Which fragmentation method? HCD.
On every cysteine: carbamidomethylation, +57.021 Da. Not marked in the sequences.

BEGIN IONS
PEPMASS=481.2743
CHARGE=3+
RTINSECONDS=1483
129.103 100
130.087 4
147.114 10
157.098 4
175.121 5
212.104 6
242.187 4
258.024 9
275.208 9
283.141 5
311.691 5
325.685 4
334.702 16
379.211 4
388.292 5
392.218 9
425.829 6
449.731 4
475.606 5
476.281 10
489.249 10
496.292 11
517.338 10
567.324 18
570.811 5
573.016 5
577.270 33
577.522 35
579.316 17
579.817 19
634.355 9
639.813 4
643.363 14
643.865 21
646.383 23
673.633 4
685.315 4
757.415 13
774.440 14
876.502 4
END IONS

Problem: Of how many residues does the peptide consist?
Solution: 13 residues.

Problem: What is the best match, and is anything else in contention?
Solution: GVKPNATQEELKK - confident, 99%

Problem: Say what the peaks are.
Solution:
a2+	129.10
y1-NH3+	130.09
y1+	147.11
b2+	157.10
internal PN	212.10
internal LK	242.19
y2+	275.21
internal PNA	283.14
b7-H2O++	325.69
y6-NH3++	379.21
y3+	388.29
b5+	496.29
y4+	517.34
b6+	567.32
y10++	579.32
y10++ M+1	579.82
y11-H2O++	634.36
y11++	643.36
y11++ M+1	643.87
y5+	646.38
y6-NH3+	757.42
y6+	774.44

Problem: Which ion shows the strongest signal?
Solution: Assignment for m/z 129.103: a2+, i.e. the first 2 residues (GV), charge 1+, minus CO.

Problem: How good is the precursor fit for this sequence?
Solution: Calc. m/z 481.2718, error +5.1 ppm.